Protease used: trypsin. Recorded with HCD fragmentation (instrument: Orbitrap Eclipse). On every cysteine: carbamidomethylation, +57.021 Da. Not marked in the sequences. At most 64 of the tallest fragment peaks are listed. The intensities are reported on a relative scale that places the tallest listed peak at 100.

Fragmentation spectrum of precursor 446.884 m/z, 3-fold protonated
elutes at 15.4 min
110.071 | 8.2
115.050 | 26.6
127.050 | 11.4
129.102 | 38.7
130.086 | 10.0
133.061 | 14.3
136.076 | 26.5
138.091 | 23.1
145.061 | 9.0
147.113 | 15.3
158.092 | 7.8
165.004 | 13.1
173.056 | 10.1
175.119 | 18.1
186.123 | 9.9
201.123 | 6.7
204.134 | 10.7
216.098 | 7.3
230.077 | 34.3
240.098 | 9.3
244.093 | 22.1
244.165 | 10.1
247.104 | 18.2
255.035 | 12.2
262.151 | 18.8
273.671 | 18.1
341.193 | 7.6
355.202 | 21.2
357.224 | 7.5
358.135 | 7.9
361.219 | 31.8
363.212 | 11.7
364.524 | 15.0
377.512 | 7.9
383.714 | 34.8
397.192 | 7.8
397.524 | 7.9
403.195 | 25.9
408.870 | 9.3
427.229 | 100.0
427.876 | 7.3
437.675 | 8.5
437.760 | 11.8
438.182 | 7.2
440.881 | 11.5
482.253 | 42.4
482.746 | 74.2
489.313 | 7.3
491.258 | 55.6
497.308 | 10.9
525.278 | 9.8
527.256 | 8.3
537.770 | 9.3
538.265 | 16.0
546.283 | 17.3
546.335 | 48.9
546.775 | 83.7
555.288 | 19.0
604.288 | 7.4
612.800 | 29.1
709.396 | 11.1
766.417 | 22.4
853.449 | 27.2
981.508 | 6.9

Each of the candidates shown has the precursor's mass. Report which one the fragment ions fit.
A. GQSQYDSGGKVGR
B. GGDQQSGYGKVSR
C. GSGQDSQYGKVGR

GGDQQSGYGKVSR, listed as B. Matched fragment ions of the b and y series: 1 for A, 19 for B and 2 for C.

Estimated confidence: almost certain
Peak labels:
m/z 115.050: b2
m/z 127.050: internal SG-18
m/z 136.076: Imm-Y
m/z 145.061: internal SG
m/z 158.092: y1-17
m/z 173.056: internal GD
m/z 175.119: y1
m/z 186.123: internal GK
m/z 216.098: internal QS
m/z 230.077: b3
m/z 244.093: internal DQ
m/z 262.151: y2
m/z 273.671: y5^2
m/z 355.202: y6^2
m/z 358.135: b4
m/z 361.219: y3
m/z 383.714: y7^2
m/z 408.870: y11^3
m/z 427.229: y8^2
m/z 427.876: y12^3
m/z 440.881: precursor-18^3
m/z 482.253: y9-18^2
m/z 482.746: y9-17^2
m/z 489.313: y4
m/z 491.258: y9^2
m/z 546.283: y10-18^2
m/z 546.335: y5
m/z 546.775: y10-17^2
m/z 555.288: y10^2
m/z 604.288: y11-17^2
m/z 612.800: y11^2
m/z 709.396: y6
m/z 766.417: y7
m/z 853.449: y8
m/z 981.508: y9